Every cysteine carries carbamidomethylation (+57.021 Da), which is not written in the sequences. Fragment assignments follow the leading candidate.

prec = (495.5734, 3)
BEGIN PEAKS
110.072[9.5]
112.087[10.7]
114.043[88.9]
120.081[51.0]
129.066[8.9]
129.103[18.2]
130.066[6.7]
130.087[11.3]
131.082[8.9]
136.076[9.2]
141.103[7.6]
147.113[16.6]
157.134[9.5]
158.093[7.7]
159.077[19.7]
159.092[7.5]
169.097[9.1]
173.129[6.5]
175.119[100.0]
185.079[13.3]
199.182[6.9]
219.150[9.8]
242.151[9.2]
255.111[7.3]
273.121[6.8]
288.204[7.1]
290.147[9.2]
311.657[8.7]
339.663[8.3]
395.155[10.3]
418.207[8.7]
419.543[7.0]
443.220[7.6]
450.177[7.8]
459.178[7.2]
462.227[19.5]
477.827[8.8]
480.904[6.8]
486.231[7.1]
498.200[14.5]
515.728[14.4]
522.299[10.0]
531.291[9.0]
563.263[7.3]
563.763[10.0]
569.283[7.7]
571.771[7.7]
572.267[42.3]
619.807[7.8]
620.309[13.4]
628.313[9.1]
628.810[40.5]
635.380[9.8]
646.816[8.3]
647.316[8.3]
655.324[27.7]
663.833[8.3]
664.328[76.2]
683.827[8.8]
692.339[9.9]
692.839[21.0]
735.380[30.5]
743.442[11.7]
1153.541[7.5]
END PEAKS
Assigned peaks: -
Candidate: unknown
Neutral mass: 1483.698 Da

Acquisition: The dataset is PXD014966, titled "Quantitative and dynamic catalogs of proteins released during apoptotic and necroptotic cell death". Source species: Homo sapiens. Sample conditions: time: 3 h; method: label-free. Protease used: trypsin. Note that fragmentation was by HCD.